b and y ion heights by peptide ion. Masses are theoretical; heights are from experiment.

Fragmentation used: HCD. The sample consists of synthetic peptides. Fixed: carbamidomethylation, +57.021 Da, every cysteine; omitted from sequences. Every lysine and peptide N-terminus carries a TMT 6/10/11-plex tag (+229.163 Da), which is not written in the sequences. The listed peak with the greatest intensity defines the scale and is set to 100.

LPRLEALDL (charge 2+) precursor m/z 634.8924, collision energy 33
<peaks>
> 132.102|2 <y(1)>
> 247.129|7 <y(2)>
> 343.254|12 <b(1)>
> 419.771|10 <b(5)^2+>
> 455.290|5 <b(6)^2+>
> 511.832|11 <b(7)^2+>
> 569.345|100 <b(8)^2+>
> 909.572|1 <b(6)>
> 926.531|9 <y(8)>
> 1022.656|2 <b(7)>
</peaks>

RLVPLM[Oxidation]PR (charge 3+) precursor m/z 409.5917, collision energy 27
<peaks>
> 136.589|1 <y(2)^2+>
> 175.119|15 <y(1)>
> 193.639|40 <b(1)^2+>
> 250.181|38 <b(2)^2+>
> 272.172|16 <y(2)>
> 299.716|68 <b(3)^2+>
> 315.176|66 <y(5)^2+>
> 348.242|17 <b(4)^2+>
> 386.271|5 <b(1)>
> 404.784|71 <b(5)^2+>
> 419.207|18 <y(3)>
> 478.302|100 <b(6)^2+>
> 499.355|3 <b(2)>
> 526.828|3 <b(7)^2+>
> 532.291|11 <y(4)>
> 598.424|9 <b(3)>
> 629.344|59 <y(5)>
> 728.412|6 <y(6)>
> 808.561|3 <b(5)>
> 841.496|3 <y(7)>
</peaks>

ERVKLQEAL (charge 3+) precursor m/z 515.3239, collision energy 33
<peaks>
> 132.102|100 <y(1)>
> 203.139|72 <y(2)>
> 258.161|28 <b(2)^2+>
> 359.213|12 <b(1)>
> 486.324|24 <b(4)^2+>
> 542.866|36 <b(5)^2+>
> 606.895|24 <b(6)^2+>
> 671.416|76 <b(7)^2+>
> 706.935|56 <b(8)^2+>
</peaks>

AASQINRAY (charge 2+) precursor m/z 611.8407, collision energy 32
<peaks>
> 182.081|16 <y(1)>
> 253.118|12 <y(2)>
> 301.207|31 <b(1)>
> 372.244|21 <b(2)>
> 409.219|8 <y(3)>
> 459.276|17 <b(3)>
> 485.785|100 <b(7)^2+>
> 521.304|38 <b(8)^2+>
> 523.262|9 <y(4)>
> 587.335|82 <b(4)>
> 636.346|14 <y(5)>
> 700.419|61 <b(5)>
> 764.405|12 <y(6)>
> 814.462|29 <b(6)>
> 851.437|33 <y(7)>
> 922.474|55 <y(8)>
</peaks>

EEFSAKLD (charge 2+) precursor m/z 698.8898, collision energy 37
<peaks>
> 359.213|66 <b(1)>
> 488.255|83 <b(2)>
> 575.829|100 <b(6)^2+>
> 604.387|41 <y(3)>
> 632.371|44 <b(7)^2+>
> 635.324|58 <b(3)>
> 675.424|33 <y(4)>
> 722.356|68 <b(4)>
> 762.456|51 <y(5)>
> 793.393|57 <b(5)>
> 909.524|45 <y(6)>
> 1038.567|42 <y(7)>
</peaks>

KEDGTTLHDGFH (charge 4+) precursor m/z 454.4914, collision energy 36
<peaks>
> 156.077|100 <y(1)>
> 303.145|6 <y(2)>
> 306.630|41 <y(5)^2+>
> 358.739|9 <b(2)^2+>
> 360.167|22 <y(3)>
> 363.172|3 <y(6)^2+>
> 416.252|55 <b(3)^2+>
> 444.763|26 <b(4)^2+>
> 447.591|6 <b(8)^3+>
> 475.194|37 <y(4)>
> 485.933|22 <b(9)^3+>
> 495.287|54 <b(5)^2+>
> 504.940|13 <b(10)^3+>
> 545.811|90 <b(6)^2+>
> 602.353|40 <b(7)^2+>
> 612.253|25 <y(5)>
> 725.337|3 <y(6)>
</peaks>

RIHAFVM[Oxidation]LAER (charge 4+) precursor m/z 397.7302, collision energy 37
<peaks>
> 175.119|31 <y(1)>
> 193.639|2 <b(1)^2+>
> 212.810|1 <b(3)^3+>
> 304.162|18 <y(2)>
> 318.711|24 <b(3)^2+>
> 354.229|46 <b(4)^2+>
> 375.199|38 <y(3)>
> 386.271|2 <b(1)>
> 427.764|100 <b(5)^2+>
> 477.298|43 <b(6)^2+>
> 488.283|25 <y(4)>
> 499.355|1 <b(2)>
> 550.815|5 <b(7)^2+>
> 635.318|1 <y(5)>
> 636.414|2 <b(3)>
> 707.451|5 <b(4)>
> 854.520|5 <b(5)>
</peaks>

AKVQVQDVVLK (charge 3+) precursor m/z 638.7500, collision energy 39
<peaks>
> 301.207|4 <b(1)>
> 329.736|8 <b(2)^2+>
> 376.276|32 <y(1)>
> 379.270|11 <b(3)^2+>
> 443.300|53 <b(4)^2+>
> 489.360|37 <y(2)>
> 492.834|19 <b(5)^2+>
> 556.863|18 <b(6)^2+>
> 588.428|25 <y(3)>
> 614.377|100 <b(7)^2+>
> 658.465|5 <b(2)>
> 663.911|26 <b(8)^2+>
> 687.497|18 <y(4)>
> 713.445|13 <b(9)^2+>
> 757.534|2 <b(3)>
> 769.987|2 <b(10)^2+>
> 802.524|12 <y(5)>
> 807.521|2 <y(10)^2+>
> 885.592|5 <b(4)>
> 930.582|8 <y(6)>
> 984.661|1 <b(5)>
> 1029.651|3 <y(7)>
> 1112.719|1 <b(6)>
> 1157.709|2 <y(8)>
> 1227.746|3 <b(7)>
> 1256.778|1 <y(9)>
</peaks>

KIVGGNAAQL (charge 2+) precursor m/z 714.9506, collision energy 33
<peaks>
> 260.160|10 <y(2)>
> 331.198|2 <y(3)>
> 457.315|3 <b(5)^2+>
> 514.337|29 <b(6)^2+>
> 549.855|65 <b(7)^2+>
> 585.374|95 <b(8)^2+>
> 587.428|7 <b(1)>
> 630.321|1 <y(7)>
> 649.403|100 <b(9)^2+>
> 700.512|6 <b(2)>
> 799.581|7 <b(3)>
> 856.602|3 <b(4)>
> 913.624|2 <b(5)>
> 1027.666|6 <b(6)>
> 1098.703|10 <b(7)>
> 1169.741|19 <b(8)>
</peaks>

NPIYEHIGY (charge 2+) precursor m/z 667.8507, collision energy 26
<peaks>
> 182.081|2 <y(1)>
> 239.103|1 <y(2)>
> 344.213|4 <b(1)>
> 352.187|3 <y(3)>
> 489.246|5 <y(4)>
> 492.261|100 <b(6)^2+>
> 548.803|34 <b(7)^2+>
> 554.350|5 <b(3)>
> 577.314|26 <b(8)^2+>
> 618.288|1 <y(5)>
> 717.413|7 <b(4)>
> 781.352|2 <y(6)>
> 846.456|45 <b(5)>
> 983.515|14 <b(6)>
> 991.488|3 <y(8)>
</peaks>

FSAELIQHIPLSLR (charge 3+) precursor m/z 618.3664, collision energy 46
<peaks>
> 175.119|19 <y(1)>
> 288.203|3 <y(2)>
> 375.235|4 <y(3)>
> 377.239|10 <b(1)>
> 464.271|14 <b(2)>
> 488.319|3 <y(4)>
> 535.308|23 <b(3)>
> 585.372|55 <y(5)>
> 664.350|100 <b(4)>
> 698.456|10 <y(6)>
> 777.434|53 <b(5)>
> 835.515|7 <y(7)>
> 890.518|14 <b(6)>
> 963.573|3 <y(8)>
> 1018.577|6 <b(7)>
</peaks>

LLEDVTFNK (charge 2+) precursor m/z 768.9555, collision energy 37
<peaks>
> 343.254|62 <b(1)>
> 376.276|30 <y(1)>
> 456.338|27 <b(2)>
> 490.319|27 <y(2)>
> 585.381|22 <b(3)>
> 637.387|28 <y(3)>
> 700.408|100 <b(4)>
> 738.435|37 <y(4)>
> 799.476|28 <b(5)>
> 837.503|34 <y(5)>
> 900.524|23 <b(6)>
> 952.530|19 <y(6)>
> 1047.592|9 <b(7)>
> 1081.573|19 <y(7)>
> 1161.635|10 <b(8)>
> 1194.657|26 <y(8)>
</peaks>